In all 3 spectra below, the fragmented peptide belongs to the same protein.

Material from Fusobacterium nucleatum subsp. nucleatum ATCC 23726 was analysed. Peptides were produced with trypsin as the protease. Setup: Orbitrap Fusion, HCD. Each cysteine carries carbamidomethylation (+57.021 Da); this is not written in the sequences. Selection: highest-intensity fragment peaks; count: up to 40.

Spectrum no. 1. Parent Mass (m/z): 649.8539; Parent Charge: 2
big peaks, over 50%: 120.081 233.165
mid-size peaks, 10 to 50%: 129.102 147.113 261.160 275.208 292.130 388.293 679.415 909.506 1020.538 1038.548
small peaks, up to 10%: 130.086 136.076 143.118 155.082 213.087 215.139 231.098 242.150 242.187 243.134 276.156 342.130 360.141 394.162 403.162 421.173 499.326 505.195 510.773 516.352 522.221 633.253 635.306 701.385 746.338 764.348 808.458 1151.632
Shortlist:
  FLETEYQLKK, 99%
Interpreted peaks: 120.08 -> imm F, 129.10 -> y1-H2O, 130.09 -> y1-NH3, 136.08 -> imm Y, 147.11 -> y1, 213.09 -> int(ET-H2O), 215.14 -> int(LE-CO), 231.10 -> int(ET), 233.17 -> a2, 242.15 -> int(QL), 242.19 -> int(LK), 243.13 -> int(LE), 261.16 -> b2, 275.21 -> y2, 292.13 -> int(YQ), 342.13 -> int(ETE-H2O), 360.14 -> int(ETE), 388.29 -> y3, 394.16 -> int(TEY), 403.16 -> int(EYQ-H2O), 421.17 -> int(EYQ), 499.33 -> y4-NH3, 510.77 -> y8-H2O(2+), 516.35 -> y4, 522.22 -> int(TEYQ), 679.42 -> y5, 808.46 -> y6, 909.51 -> y7, 1020.54 -> y8-H2O, 1038.55 -> y8, 1151.63 -> y9

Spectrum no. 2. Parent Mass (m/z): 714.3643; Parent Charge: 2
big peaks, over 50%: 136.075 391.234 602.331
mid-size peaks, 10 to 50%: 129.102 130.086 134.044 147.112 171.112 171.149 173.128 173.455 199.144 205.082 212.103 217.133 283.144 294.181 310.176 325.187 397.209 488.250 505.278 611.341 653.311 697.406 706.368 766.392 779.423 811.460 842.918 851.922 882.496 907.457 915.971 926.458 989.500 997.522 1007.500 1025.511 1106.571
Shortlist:
  ISTEDATVTISYK, 99%
Interpreted peaks: 129.10 -> y1-H2O, 130.09 -> y1-NH3, 136.08 -> imm Y, 147.11 -> y1, 173.13 -> a2, 310.18 -> y2, 397.21 -> y3, 611.34 -> y5, 811.46 -> y7, 882.50 -> y8, 997.52 -> y9

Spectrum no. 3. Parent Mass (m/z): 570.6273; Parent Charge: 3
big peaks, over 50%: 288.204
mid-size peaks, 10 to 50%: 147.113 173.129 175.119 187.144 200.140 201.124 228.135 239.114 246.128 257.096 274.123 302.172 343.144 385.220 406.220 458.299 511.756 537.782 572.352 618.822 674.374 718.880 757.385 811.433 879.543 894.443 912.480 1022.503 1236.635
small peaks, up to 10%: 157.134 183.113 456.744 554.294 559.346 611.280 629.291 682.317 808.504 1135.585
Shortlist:
  LCSITIGAHKEDTHK, 99%
Interpreted peaks: 147.11 -> y1, 246.13 -> a2, 274.12 -> b2, 302.17 -> int(SIT), 343.14 -> b3-H2O, 385.22 -> y3, 511.76 -> y9(2+), 611.28 -> y5-H2O, 618.82 -> y11(2+), 629.29 -> y5, 718.88 -> y13(2+), 757.39 -> y6, 894.44 -> y7, 1022.50 -> y9, 1135.59 -> y10, 1236.64 -> y11
Probably co-isolated: NLTHDTPTIK, charge 2, m/z 570.31; its peaks: 228.14 -> b2, 458.30 -> y4, 559.35 -> y5, 674.37 -> y6, 682.32 -> b6, 811.43 -> y7, 912.48 -> y8

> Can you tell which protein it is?
Uncharacterized protein (HMPREF0397_0383, D5RAZ8).

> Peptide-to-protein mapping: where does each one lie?
FLETEYQLKK (6-15), LCSITIGAHKEDTHK (44-58), ISTEDATVTISYK (75-87).

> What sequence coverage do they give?
12%, that is 38 of 318 residues.